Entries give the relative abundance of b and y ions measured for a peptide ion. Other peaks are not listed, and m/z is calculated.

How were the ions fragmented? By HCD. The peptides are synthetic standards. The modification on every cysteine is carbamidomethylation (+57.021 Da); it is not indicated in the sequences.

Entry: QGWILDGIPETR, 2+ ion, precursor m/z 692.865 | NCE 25
175.119 31 y1
186.087 83 b2
276.167 108 y2
372.167 503 b3
405.209 16 y3
485.251 209 b4
502.262 999 y4
507.285 16 y9++
598.335 70 b5
600.325 59 y10++
615.346 59 y5
672.367 476 y6
713.362 70 b6
770.383 53 b7
787.394 690 y7
883.467 115 b8
900.479 847 y8
1013.563 400 y9
1109.563 6 b10
1199.642 68 y10
1256.663 38 y11

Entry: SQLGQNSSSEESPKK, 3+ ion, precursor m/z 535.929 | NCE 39
147.113 179 y1
216.098 999 b2
275.208 112 y2
329.182 128 b3
372.261 558 y3
459.293 246 y4
588.335 176 y5
639.302 101 y12++
717.378 175 y6
804.410 480 y7
891.442 456 y8
978.474 176 y9
1092.517 269 y10

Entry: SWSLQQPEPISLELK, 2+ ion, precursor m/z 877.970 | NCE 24
147.113 27 y1
260.197 51 y2
274.119 177 b2
361.151 158 b3
389.239 46 y3
400.250 2 y7++
474.235 70 b4
502.324 33 y4
513.297 21 y9++
577.327 12 y10++
589.356 104 y5
602.293 132 b5
641.356 41 y11++
697.898 24 y12++
702.440 4 y6
730.352 225 b6
741.414 37 y13++
799.492 129 y7
827.405 5 b7
834.454 5 y14++
928.535 23 y8
956.447 22 b8
1025.588 999 y9
1153.646 170 y10
1166.584 17 b10
1253.616 4 b11
1281.705 91 y11
1366.700 8 b12
1394.789 25 y12
1481.821 38 y13
1495.743 9 b13
1608.827 5 b14

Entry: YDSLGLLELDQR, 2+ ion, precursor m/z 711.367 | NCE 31
175.119 64 y1
279.098 402 b2
303.178 603 y2
366.130 333 b3
387.211 11 y6++
418.204 83 y3
479.214 10 b4
528.806 5 y9++
531.289 192 y4
536.235 33 b5
649.319 26 b6
660.331 402 y5
762.403 13 b7
773.415 640 y6
886.499 225 y7
891.446 8 b8
943.521 999 y8
1056.605 131 y9
1143.637 226 y10
1258.664 90 y11

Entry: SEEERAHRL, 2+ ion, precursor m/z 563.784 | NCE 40
217.082 999 b2
326.704 294 y5++
391.225 762 y6++
425.262 446 y3
455.746 680 y7++
496.299 619 y4
498.236 178 b8++
631.268 390 b5
702.305 278 b6
839.364 934 b7

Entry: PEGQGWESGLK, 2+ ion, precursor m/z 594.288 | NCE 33
147.113 233 y1
227.103 628 b2
260.197 70 y2
284.124 230 b3
317.218 140 y3
404.250 478 y4
412.183 139 b4
452.730 6 y8++
469.204 25 b5
533.293 242 y5
655.283 44 b6
719.372 124 y6
776.394 492 y7
784.326 36 b7
871.358 10 b8
904.452 78 y8
928.380 38 b9
961.474 999 y9
1041.464 14 b10
1090.516 524 y10

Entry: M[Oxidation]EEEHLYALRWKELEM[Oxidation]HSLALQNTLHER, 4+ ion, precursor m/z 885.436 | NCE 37
175.119 567 y1
277.085 300 b2
304.162 187 y2
406.128 327 b3
441.220 285 y3
535.170 172 b4
554.305 306 y4
641.349 98 y11++
655.352 359 y5
672.229 154 b5
769.395 914 y6
783.396 177 y13++
864.455 108 y21+++
881.430 277 b21+++
897.454 999 y7
1010.538 932 y8
1081.575 848 y9
1194.659 464 y10
1281.691 444 y11

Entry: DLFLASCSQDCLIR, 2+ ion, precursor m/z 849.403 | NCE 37
175.119 356 y1
229.118 999 b2
288.203 97 y2
376.187 591 b3
401.287 69 y3
489.271 65 b4
560.308 26 b5
561.318 542 y4
676.345 140 y5
804.403 116 y6
891.435 322 y7
1051.466 262 y8
1138.498 847 y9
1209.535 803 y10
1322.619 235 y11
1469.688 29 y12

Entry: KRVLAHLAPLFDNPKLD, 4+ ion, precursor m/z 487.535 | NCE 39
134.045 243 y1
236.642 79 y4++
247.129 57 y2
285.203 18 b2
297.196 34 b8+++
353.230 437 b6++
375.224 116 y3
409.772 394 b7++
445.290 999 b8++
472.277 431 y4
493.817 376 b9++
497.356 21 b4
550.359 225 b10++
568.393 42 b5
586.320 62 y5
623.893 16 b11++
701.346 55 y6
705.452 139 b6
818.536 91 b7
889.573 249 b8